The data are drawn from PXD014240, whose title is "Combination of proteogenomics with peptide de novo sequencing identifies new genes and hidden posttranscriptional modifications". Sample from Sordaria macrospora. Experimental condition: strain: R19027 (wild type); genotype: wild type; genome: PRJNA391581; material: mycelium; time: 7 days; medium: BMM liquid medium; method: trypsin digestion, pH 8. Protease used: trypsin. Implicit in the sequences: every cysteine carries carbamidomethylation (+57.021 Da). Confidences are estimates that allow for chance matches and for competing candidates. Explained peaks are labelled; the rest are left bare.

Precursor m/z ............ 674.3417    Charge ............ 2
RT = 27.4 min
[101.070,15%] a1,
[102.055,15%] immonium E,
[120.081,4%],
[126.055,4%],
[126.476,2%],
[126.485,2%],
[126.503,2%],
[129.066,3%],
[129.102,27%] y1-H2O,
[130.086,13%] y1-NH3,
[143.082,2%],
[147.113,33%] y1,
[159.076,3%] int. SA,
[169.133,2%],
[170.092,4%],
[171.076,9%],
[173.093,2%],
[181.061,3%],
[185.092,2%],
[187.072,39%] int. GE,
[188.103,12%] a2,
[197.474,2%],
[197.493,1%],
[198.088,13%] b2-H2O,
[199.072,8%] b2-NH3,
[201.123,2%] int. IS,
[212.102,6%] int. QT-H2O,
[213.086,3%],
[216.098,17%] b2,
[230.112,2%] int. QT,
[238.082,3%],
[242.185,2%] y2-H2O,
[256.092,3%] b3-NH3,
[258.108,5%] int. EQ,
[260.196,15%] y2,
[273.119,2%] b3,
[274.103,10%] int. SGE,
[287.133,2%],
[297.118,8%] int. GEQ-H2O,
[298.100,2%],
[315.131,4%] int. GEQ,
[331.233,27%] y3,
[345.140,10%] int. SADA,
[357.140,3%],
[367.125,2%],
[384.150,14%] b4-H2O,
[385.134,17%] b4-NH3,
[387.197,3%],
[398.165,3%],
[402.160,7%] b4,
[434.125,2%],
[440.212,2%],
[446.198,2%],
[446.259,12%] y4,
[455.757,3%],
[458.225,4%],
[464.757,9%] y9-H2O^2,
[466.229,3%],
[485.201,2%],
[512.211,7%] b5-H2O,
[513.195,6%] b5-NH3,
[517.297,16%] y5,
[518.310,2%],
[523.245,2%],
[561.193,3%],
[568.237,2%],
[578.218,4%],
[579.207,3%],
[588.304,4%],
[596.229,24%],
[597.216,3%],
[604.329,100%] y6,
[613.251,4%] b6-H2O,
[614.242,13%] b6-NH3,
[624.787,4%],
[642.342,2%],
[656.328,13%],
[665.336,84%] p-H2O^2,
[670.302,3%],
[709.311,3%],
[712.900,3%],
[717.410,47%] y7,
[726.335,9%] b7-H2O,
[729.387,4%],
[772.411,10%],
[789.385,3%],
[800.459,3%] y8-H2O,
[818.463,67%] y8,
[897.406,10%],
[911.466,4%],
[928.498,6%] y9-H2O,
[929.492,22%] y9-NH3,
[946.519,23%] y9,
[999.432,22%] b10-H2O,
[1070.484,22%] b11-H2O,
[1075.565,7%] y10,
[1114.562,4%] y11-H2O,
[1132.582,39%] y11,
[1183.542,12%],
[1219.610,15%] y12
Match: QSGEQTISADALK
Estimated confidence: very strong, 99%
Not ruled out: none found
PTMs: none
Formula: C55H94N16O23
Matched intensity: 81%
Bonds covered: 12 of 12
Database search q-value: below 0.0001
Protein match: Iron-sulfur cluster biogenesis chaperone, mitochondrial (SMACR_03781, A0A8S8ZHR6)
Protein positions: 618-630
Protein's organism: Sordaria macrospora
Measured neutral mass: 1346.669 Da
Stretches of unproven order: none